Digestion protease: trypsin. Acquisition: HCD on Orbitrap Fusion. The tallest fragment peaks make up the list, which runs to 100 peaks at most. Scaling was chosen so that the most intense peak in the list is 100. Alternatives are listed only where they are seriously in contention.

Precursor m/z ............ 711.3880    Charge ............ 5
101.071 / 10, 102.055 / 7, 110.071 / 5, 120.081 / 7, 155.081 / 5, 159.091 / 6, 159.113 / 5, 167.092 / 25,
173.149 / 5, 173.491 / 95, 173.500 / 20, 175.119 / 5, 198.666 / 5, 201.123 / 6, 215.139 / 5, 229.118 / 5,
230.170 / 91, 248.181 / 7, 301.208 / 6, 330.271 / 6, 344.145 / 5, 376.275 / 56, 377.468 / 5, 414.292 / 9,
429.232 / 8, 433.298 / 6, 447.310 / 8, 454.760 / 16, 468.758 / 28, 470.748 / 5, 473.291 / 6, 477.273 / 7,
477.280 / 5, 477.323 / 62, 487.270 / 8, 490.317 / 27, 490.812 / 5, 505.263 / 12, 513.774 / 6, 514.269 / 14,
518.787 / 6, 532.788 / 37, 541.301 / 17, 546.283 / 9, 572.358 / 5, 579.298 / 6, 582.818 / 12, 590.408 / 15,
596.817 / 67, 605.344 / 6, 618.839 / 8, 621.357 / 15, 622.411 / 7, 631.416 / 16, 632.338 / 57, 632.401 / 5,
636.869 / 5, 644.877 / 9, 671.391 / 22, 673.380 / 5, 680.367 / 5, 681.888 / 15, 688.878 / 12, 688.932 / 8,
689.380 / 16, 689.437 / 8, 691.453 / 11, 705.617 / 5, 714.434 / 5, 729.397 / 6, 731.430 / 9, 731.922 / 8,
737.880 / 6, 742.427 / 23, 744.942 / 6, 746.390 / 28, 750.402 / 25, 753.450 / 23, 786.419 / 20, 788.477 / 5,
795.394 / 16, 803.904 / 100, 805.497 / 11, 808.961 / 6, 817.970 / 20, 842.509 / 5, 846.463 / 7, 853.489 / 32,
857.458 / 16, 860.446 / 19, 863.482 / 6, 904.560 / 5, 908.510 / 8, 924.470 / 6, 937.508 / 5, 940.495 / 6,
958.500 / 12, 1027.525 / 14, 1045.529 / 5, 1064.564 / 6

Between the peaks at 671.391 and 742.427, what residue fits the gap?
Observed difference: 71.036. Matching residue: alanine (A). Residue mass: 71.037.

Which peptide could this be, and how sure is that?
- [TMT6plex]-ALQEAH[Carbamidomethyl]QQALDDLQAEEDK[TMT6plex]VNTLTK[TMT6plex]: 0.90

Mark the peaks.
y1 +K[TMT6plex] 376.28; y2 +T 477.32; y3 +L 590.41; y4 +T 691.45; y5 +N 805.50; y6 +V 904.56; y7^2+ +K[TMT6plex] 631.42; y8^2+ +D 688.93; y9^2+ +E 753.45; y10^2+ +E 817.97; y11^2+ +A 853.49; b1 +[TMT6plex]-A 301.21; b2 +L 414.29; b4 +QE 671.39; b5 +A 742.43; b6^2+ +H[Carbamidomethyl] 468.76; b7 +Q 1064.56; b7^2+ 532.79; b8^2+ +Q 596.82; b9^2+ +A 632.34; b10^2+ +L 688.88; b11^2+ +D 746.39; b12^2+ +D 803.90; b13^2+ +L 860.45; b14^2+ +Q 924.47; y5-17 788.48; y7-18^2+ 622.41; y9-17^2+ 744.94; y10-18^2+ 808.96; y12-18^2+ 908.51; b10-17^2+ 680.37; b11-17^2+ 737.88; b12-17^2+ 795.39; a5 714.43; int. LD-28 201.12; int. TL 215.14; int. LD 229.12; int. LDD 344.15; int. DK[TMT6plex] 473.29; int. DK[TMT6plex]V 572.36; Imm-Q 101.07; Imm-E 102.06; Imm-H 110.07; whole tag 230.17; b10^2+ M+1 689.38; y8^2+ M+1 689.44